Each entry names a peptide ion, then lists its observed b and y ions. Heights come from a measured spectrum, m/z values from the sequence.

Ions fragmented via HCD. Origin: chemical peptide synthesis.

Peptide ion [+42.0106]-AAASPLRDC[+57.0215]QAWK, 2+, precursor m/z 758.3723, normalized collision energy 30
147.11:0.60 "y(1)"
185.09:0.72 "b(2)"
256.13:0.79 "b(3)"
333.19:0.60 "y(2)"
343.16:0.23 "b(4)"
404.23:0.16 "y(3)"
587.30:0.28 "y(9)(2+)"
630.81:0.11 "y(10)(2+)"
685.32:0.11 "b(12)(2+)"
692.32:0.16 "y(5)"
701.85:0.18 "y(12)(2+)"
824.43:0.16 "b(8)"
1173.58:0.39 "y(9)"
1183.55:1.00 "b(11)"
1260.62:0.22 "y(10)"
1369.63:0.37 "b(12)"

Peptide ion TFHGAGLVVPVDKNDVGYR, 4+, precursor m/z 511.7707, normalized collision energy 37
175.12:0.26 "y(1)"
338.18:0.05 "y(2)"
386.18:0.22 "b(3)"
388.20:0.21 "y(10)(3+)"
395.20:0.54 "y(3)"
426.22:0.16 "y(7)(2+)"
443.20:0.09 "b(4)"
483.74:0.30 "y(8)(2+)"
494.27:0.66 "y(4)"
514.24:0.13 "b(5)"
533.27:0.33 "y(9)(2+)"
571.26:0.36 "b(6)"
581.80:1.00 "y(10)(2+)"
609.30:0.24 "y(5)"
631.33:0.03 "y(11)(2+)"
684.35:0.96 "b(7)"
723.34:0.56 "y(6)"
737.41:0.04 "y(13)(2+)"
783.41:0.74 "b(8)"
851.44:0.34 "y(7)"
882.48:0.05 "b(9)"
966.46:0.77 "y(8)"
1065.53:0.24 "y(9)"
1162.59:0.05 "y(10)"

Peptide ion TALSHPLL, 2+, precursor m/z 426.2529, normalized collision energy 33
132.10:0.14 "y(1)"
173.09:1.00 "b(2)"
245.19:0.15 "y(2)"
342.24:0.98 "y(3)"
479.30:0.18 "y(4)"
510.27:0.08 "b(5)"
566.33:0.37 "y(5)"
679.41:0.65 "y(6)"
720.40:0.03 "b(7)"
750.45:0.31 "y(7)"

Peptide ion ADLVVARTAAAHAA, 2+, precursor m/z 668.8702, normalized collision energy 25
187.07:0.17 "b(2)"
298.15:0.22 "y(3)"
300.16:0.11 "b(3)"
369.19:0.06 "y(4)"
399.22:0.06 "b(4)"
440.23:0.06 "y(5)"
519.30:0.06 "y(11)(2+)"
575.84:0.39 "y(12)(2+)"
588.83:1.00 "b(12)(2+)"
624.35:0.94 "b(13)(2+)"
633.35:0.11 "y(13)(2+)"
839.45:0.11 "y(9)"
938.52:0.17 "y(10)"
968.55:0.11 "b(10)"
1039.59:0.67 "b(11)"